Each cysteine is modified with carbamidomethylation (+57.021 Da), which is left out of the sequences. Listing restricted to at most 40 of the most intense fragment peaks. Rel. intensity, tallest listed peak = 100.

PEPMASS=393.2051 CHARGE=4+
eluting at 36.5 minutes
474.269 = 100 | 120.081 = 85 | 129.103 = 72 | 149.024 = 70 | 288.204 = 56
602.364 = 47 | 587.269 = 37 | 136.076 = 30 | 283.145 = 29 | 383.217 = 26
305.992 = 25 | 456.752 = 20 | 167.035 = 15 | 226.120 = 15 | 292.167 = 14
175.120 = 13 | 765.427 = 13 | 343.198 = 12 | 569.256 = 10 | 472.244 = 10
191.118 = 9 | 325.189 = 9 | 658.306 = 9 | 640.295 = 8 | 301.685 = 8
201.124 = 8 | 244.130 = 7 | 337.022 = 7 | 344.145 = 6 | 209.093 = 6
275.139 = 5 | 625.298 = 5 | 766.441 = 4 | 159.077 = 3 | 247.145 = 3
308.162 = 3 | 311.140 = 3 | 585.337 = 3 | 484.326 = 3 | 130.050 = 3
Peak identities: {"120.081": "immonium F", "136.076": "immonium Y", "175.120": "y1", "226.120": "b2-H2O", "244.130": "b2", "283.145": "int FY-CO", "288.204": "y2", "292.167": "int YK", "301.685": "y5 2+", "311.140": "int FY", "325.189": "b3-H2O", "343.198": "b3", "344.145": "int VED", "383.217": "y6 2+", "456.752": "y7 2+", "472.244": "b4", "474.269": "y4", "569.256": "b5-H2O", "585.337": "y5-NH3", "587.269": "b5", "602.364": "y5", "640.295": "b6-H2O", "658.306": "b6", "765.427": "y6"}
Likeliest peptide: N(+0.98)KVEDAFYKGELR (confident)
PTMs: deamidation on N1
Formula: C70H108N18O23
Error: +5.0 ppm
Protein: Mitochondrial transcription rescue factor 1 (MTRES1, Q9P0P8)
Protein positions: 157-169
Residues whose order the peaks leave open: N1-K2, G10-E11

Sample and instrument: In terms of species, the sample is from Homo sapiens. The peptides come from proteins digested with trypsin. The spectra were recorded with HCD fragmentation.